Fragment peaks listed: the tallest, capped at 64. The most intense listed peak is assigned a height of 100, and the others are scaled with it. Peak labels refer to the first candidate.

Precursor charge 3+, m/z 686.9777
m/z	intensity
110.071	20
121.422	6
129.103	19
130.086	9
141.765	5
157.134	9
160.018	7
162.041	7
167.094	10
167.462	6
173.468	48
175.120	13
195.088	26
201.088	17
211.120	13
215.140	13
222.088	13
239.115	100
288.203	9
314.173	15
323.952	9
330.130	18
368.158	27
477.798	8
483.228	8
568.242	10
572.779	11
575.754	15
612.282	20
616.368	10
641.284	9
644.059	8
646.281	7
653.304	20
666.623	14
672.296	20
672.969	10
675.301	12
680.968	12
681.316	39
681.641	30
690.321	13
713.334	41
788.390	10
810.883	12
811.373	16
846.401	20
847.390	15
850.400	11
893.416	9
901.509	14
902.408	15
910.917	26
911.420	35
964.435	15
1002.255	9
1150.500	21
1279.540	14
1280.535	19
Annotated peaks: 175.12 (y1) | 288.20 (y2) | 612.28 (y4) | 713.33 (y5) | 850.40 (y6) | 964.44 (y7) | 1150.50 (y9) | 575.75 (y9++) | 1279.54 (y10) | 810.88 (y13++) | 846.40 (y14++) | 910.92 (y15++) | 239.12 (b2) | 368.16 (b3) | 568.24 (b5) | 681.32 (b6) | 902.41 (y15-NH3++) | 211.12 (a2) | 680.97 (parent-H2O+++) | 201.09 (int(EA)) | 314.17 (int(AEI)) | 330.13 (int(EAE)) | 110.07 (imm H) | 911.42 (y15++ 13C) | 1280.54 (y10 13C)
Proposed peptide: THEAEIVEGENHTYC[Carboxymethyl]IR (0.99)
PTMs: carboxymethylation on C15 | Calculated monoisotopic mass: 2057.9113 Da | Backbone bonds with an ion: 13 of 16 | Protein match: Filamin-A (FLNA, P21333) | Location: 2185-2201 | Protein's organism: Homo sapiens | Measured neutral mass: 2057.911 Da

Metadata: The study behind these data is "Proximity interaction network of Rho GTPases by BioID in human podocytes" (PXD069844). organism=Homo sapiens. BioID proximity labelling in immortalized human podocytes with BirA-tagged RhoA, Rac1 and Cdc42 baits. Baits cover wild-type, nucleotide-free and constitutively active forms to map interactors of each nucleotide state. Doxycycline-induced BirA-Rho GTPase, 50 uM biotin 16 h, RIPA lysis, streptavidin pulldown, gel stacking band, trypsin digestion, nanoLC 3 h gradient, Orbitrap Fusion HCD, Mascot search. Sample conditions: material: immortalized podocytes, streptavidin pulldown; treatment: BioID bait Cdc42; genotype: wild type. The peptides result from digestion with trypsin. Note that the instrument was Orbitrap Fusion.